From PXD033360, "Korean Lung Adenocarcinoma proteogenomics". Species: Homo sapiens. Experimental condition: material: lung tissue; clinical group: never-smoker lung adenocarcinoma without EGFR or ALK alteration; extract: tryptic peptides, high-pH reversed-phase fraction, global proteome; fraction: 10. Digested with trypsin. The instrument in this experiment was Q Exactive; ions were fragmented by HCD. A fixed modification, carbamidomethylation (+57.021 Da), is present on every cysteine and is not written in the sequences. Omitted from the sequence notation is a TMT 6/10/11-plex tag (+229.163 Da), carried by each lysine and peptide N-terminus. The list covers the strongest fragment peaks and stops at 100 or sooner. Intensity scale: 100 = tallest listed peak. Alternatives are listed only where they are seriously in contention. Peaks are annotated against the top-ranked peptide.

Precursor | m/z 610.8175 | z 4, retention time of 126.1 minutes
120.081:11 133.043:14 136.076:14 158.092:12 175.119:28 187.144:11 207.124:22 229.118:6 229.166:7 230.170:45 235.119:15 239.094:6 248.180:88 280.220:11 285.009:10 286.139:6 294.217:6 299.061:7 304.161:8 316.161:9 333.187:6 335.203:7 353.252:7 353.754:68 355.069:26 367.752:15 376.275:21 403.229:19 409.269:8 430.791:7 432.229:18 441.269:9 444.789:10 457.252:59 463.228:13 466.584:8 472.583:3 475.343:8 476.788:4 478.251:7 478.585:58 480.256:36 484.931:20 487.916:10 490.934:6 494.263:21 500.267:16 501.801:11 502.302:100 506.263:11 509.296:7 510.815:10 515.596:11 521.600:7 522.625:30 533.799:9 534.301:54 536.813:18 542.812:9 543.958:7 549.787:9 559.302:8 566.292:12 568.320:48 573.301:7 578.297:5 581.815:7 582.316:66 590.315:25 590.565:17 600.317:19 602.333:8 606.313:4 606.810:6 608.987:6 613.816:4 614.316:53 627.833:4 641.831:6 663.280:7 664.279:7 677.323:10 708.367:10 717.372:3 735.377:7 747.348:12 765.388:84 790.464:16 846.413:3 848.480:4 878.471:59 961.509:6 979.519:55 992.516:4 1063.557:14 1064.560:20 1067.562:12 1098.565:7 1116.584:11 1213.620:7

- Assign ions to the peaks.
  y7 765.388; y8 878.471; y9 979.519; b5++ 534.301; b6++ 614.316; intact tag 230.170; y4 480.256; y1 175.119; b2++ 367.752; immonium C(cam) 133.043; y4-NH3 463.228; y1-NH3 158.092; immonium F 120.081; y10 1116.584; y6 708.367; b8+++ 487.916; y3-NH3 316.161; b3++ 441.269; y10-H2O++ 549.787; b9+++ 521.600; y10-H2O 1098.565; y11 1213.620; GVE internal 286.139; y9-H2O 961.509; y3 333.187; b1++ 294.217; b11+++ 578.297; b4++ 476.788; precursor-H2O++++ 606.313

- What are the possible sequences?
  KFM[Oxidation]ADCPHTIGVEFGTR
Assignment confidence: confident

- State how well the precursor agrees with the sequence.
  Error -1.5 ppm vs. calculated m/z 610.8184.

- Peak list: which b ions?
  b1, b2, b3, b4, b5, b6, b8, b9 and b11.

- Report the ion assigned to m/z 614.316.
  It is b6++ at m/z 614.316: the first 6 residues (KFMADC), charge 2+.